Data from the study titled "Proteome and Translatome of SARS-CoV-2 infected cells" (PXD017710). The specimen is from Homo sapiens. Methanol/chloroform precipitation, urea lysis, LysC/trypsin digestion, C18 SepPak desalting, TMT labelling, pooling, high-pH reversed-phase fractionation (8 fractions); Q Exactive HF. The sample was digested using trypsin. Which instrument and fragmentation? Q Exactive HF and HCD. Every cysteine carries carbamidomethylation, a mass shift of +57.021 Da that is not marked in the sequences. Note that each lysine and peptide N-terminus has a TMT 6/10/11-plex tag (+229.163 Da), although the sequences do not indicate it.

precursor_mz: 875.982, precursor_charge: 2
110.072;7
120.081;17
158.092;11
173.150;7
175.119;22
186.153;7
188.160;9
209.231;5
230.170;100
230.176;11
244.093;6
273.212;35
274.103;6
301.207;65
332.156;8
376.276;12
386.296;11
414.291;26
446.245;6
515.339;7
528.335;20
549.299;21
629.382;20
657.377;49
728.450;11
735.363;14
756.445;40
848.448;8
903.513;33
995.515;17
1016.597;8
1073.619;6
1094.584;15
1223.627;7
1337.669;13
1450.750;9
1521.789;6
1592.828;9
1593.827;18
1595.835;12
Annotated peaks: 230.170 [tag ion] | 301.207 [b1] | 657.377 [b4] | 756.445 [b5] | 273.212 [a1] | 903.513 [b6] | 414.291 [b2] | 175.119 [y1] | 549.299 [y5] | 629.382 [a4] | 528.335 [b3] | 995.515 [y9] | 120.081 [Imm-F] | 1094.584 [y10] | 735.363 [y7] | 1337.669 [y12] | 386.296 [a2] | 728.450 [a5] | 158.092 [y1-NH3] | 1450.750 [y13] | 1016.597 [b7] | 332.156 [y3-NH3] | 848.448 [y8] | 1223.627 [y11] | 1073.619 [b8] | 244.093 [int NE] | 274.103 [int GES]
Best hit: ALNEVFIGESLSSR
ID confidence: confident, 99%
Modified residues: only the fixed ones
Formula: C74[13C]4H128N19[15N]O25
Calculated mass: 1749.9464 Da
Bonds covered: 10 of 13
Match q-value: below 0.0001
Organism: Homo sapiens
Residues the ladder does not order: S10-S13